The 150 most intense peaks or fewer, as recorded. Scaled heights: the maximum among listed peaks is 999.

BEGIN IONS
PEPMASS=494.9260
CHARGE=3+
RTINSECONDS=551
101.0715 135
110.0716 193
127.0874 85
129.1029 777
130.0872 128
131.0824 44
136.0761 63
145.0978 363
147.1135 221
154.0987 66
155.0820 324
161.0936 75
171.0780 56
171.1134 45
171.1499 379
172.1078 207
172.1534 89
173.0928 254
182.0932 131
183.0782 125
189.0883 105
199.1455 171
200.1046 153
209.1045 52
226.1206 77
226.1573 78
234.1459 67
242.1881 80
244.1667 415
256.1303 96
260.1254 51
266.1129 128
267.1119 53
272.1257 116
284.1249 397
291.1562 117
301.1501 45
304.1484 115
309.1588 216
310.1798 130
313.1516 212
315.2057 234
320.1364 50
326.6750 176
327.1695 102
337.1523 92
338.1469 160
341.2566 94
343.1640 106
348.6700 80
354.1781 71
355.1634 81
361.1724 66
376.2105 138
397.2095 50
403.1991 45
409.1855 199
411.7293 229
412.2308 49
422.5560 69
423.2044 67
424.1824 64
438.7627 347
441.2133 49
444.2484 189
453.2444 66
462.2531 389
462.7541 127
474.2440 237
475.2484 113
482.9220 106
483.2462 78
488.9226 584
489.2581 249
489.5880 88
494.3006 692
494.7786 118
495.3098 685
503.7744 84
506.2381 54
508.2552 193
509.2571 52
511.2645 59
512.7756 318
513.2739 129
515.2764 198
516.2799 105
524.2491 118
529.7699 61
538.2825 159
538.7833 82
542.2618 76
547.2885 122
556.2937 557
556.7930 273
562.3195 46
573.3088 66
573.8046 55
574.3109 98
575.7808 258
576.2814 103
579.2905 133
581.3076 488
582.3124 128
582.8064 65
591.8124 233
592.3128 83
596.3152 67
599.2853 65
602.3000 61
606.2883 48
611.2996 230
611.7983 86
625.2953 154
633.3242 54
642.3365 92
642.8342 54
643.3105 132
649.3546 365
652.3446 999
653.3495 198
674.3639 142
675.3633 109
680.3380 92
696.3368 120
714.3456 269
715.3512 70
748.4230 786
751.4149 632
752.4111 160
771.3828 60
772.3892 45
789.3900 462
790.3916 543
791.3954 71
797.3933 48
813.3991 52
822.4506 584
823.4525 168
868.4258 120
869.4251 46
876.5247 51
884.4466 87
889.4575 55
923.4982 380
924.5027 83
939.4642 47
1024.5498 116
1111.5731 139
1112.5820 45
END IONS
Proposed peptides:
  QATASTTAVAHEAPK, probability 99%
Theoretical neutral mass: 1481.7474 Da
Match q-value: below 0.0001
From protein: Lipoprotein, putative (DVU_3125, Q726I2)
Annotated peaks: 147.11 y(1); 244.17 y(2); 315.21 y(3); 444.25 y(4); 581.31 y(5); 291.16 y(5)++; 652.34 y(6); 326.68 y(6)++; 751.41 y(7); 376.21 y(7)++; 822.45 y(8); 411.73 y(8)++; 923.50 y(9); 462.25 y(9)++; 1024.55 y(10); 512.78 y(10)++; 1111.57 y(11); 556.29 y(11)++; 591.81 y(12)++; 642.34 y(13)++; 200.10 b(2); 301.15 b(3); 129.10 y(1)-H2O; 130.09 y(1)-NH3; 226.16 y(2)-H2O; 453.24 y(9)-H2O++; 503.77 y(10)-H2O++; 547.29 y(11)-H2O++; 582.81 y(12)-H2O++; 182.09 b(2)-H2O; 183.08 b(2)-NH3; 284.12 b(3)-NH3; 354.18 b(4)-H2O; 355.16 b(4)-NH3; 441.21 b(5)-H2O; 542.26 b(6)-H2O; 643.31 b(7)-H2O; 714.35 b(8)-H2O; 884.45 b(10)-H2O; 511.26 b(11)-H2O++; 575.78 b(12)-H2O++; 611.30 b(13)-H2O++; 101.07 a(1); 172.11 a(2); 488.92 prec-H2O+++; 145.10 int(AT-CO); 155.08 int(AT-H2O); 161.09 int(ST-CO); 171.08 int(ST-H2O); 171.11 int(AV); 173.09 int(AT); 189.09 int(ST); 209.10 int(AH); 260.13 int(TAS); 267.11 int(HE); 320.14 int(AHE-H2O); 338.15 int(AHE); 361.17 int(TAST); 409.19 int(AHEA); 110.07 immonium H; 412.23 y(8)++ M+1; 462.75 y(9)++ M+1; 489.26 prec-H2O+++ M+1; 489.59 prec-H2O+++ M+2; 513.27 y(10)++ M+1; 556.79 y(11)++ M+1; 576.28 b(12)-H2O++ M+1; 582.31 y(5) M+1; 592.31 y(12)++ M+1; 611.80 b(13)-H2O++ M+1; 642.83 y(13)++ M+1; 653.35 y(6) M+1; 715.35 b(8)-H2O M+1; 823.45 y(8) M+1; 924.50 y(9) M+1; 1112.58 y(11) M+1
Probably mixed in: IKVSTGASVK [z=2] - 242.19 b(2); 341.26 b(3); 562.32 y(6); 649.35 y(7); 748.42 y(8); 876.52 y(9)

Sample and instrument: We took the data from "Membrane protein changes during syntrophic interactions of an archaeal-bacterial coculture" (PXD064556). Species in the dataset: Nitratidesulfovibrio vulgaris str. Hildenborough and Methanococcus maripaludis S2. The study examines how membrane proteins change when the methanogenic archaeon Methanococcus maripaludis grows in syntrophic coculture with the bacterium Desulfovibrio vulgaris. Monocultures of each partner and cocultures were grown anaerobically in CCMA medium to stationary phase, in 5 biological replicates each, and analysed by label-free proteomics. The sample: material: whole cells; medium: CCMA medium, anaerobic, 37 °C; time: stationary phase. Protease for the digest: trypsin. Precursors were fragmented using HCD; instrument: Orbitrap Exploris 480.